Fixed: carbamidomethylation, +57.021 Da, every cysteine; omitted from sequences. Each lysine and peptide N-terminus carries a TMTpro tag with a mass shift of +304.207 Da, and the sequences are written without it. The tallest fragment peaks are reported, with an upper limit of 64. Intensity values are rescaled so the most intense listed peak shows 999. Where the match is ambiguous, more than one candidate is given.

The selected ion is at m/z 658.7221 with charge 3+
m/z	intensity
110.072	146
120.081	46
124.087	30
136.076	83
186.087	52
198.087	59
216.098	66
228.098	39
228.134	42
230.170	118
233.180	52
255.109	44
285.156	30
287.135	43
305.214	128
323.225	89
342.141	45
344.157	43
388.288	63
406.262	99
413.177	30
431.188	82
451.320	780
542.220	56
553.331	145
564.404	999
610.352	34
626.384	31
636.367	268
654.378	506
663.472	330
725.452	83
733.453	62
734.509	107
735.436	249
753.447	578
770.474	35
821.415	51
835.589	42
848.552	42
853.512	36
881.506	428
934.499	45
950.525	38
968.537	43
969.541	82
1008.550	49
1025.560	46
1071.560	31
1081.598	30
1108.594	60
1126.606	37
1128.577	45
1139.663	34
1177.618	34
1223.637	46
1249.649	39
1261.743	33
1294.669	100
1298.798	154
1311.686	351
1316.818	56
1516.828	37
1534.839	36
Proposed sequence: TFTVQSGTNAVLK (confident, 99%)
Molecular formula: C76[13C]14H150N18[15N]4O26 | Theoretical neutral mass: 1973.1443 Da | Precursor error: +0.1 ppm | Intensity explained: 76% | Backbone bonds with an ion: 12 of 12 | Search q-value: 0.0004 | Source protein: Obscurin-like protein 1 (OBSL1, A0A9F2R4A6) | Position in protein: 16-28 | Protein's organism: Python bivittatus | Order not fixed by the main ion series: none
Peak annotations:
  120.081 imm(F)
  186.087 int. NA
  198.087 int. QS-H2O
  216.098 int. QS
  228.134 int. VQ
  285.156 int. NAV
  287.135 int. TNA
  305.214 tag ion
  344.157 int. GTNA
  406.262 b1
  451.320 y1
  553.331 b2
  564.404 y2
  626.384 a3
  636.367 b3-H2O
  654.378 b3
  663.472 y3
  725.452 a4
  734.509 y4
  735.436 b4-H2O
  753.447 b4
  848.552 y5
  853.512 a5
  881.506 b5
  950.525 b6-H2O
  968.537 b6
  1025.560 b7
  1108.594 b8-H2O
  1126.606 b8
  1294.669 b10-NH3
  1311.686 b10

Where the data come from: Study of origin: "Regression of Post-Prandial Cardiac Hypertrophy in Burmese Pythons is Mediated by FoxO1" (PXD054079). The sample was taken from Python bivittatus. Conditions of this sample: material: heart ventricle tissue; mixed: pooled feeding timepoints (TMT multiplex). Proteins were subjected to digestion with trypsin. MS instrument: Q Exactive HF-X. Charge deconvolution was applied to those fragments whose charge was readable.